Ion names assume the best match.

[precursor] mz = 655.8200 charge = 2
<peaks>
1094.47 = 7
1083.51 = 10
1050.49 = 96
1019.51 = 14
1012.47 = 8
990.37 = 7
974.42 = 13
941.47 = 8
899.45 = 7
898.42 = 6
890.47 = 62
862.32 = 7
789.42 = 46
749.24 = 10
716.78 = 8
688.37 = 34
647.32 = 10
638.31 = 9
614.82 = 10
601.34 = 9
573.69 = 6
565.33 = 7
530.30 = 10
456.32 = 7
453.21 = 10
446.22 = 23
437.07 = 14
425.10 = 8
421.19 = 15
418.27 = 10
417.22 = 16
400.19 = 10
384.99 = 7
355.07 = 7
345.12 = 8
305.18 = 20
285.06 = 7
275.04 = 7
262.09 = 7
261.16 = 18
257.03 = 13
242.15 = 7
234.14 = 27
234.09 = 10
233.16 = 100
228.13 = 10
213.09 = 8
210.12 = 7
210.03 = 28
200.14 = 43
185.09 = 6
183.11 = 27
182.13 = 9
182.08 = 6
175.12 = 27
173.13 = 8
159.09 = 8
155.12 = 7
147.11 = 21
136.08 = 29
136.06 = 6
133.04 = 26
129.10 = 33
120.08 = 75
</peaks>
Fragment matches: 147.11 y1 +K, 234.14 y2 +S, 305.18 y3 +A, 418.27 y4 +L, 565.33 y5 +F, 898.42 y8 +GM(ox)E, 1012.47 y9 +N, 1083.51 y10 +A, 228.13 b2 +QV, 129.10 y1-H2O, 1019.51 y10-CH4SO, 210.12 b2-H2O, 453.21 b5-NH3, 200.14 a2, 120.08 imm(F)
Best hit: QVANGM(ox)EFLASK 95%
Modified residues: oxidation on M6
Calculated monoisotopic mass: 1309.6336 Da
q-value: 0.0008
Protein match: Platelet-derived growth factor receptor beta (PDGFRB, P09619)
Location: 809-820
Observed mass: 1309.625 Da
Cleavage: one end was not made by the enzyme
Order not shown by the fragments: Q1-V2, G5-E7

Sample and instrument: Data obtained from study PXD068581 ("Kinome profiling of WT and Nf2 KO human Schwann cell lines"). Organism(s): Homo sapiens. Sample conditions: strain: hTERT ipn02.3 2lambda Schwann cell line; material: cultured Schwann cells; genotype: NF2 knockout; clone: NF2 knockout clone 3; medium: DMEM with 10% fetal bovine serum; extract: multiplexed kinase inhibitor bead (MIB) enrichment. Protein cleavage by trypsin. Precursors were fragmented using HCD; instrument: Q Exactive HF.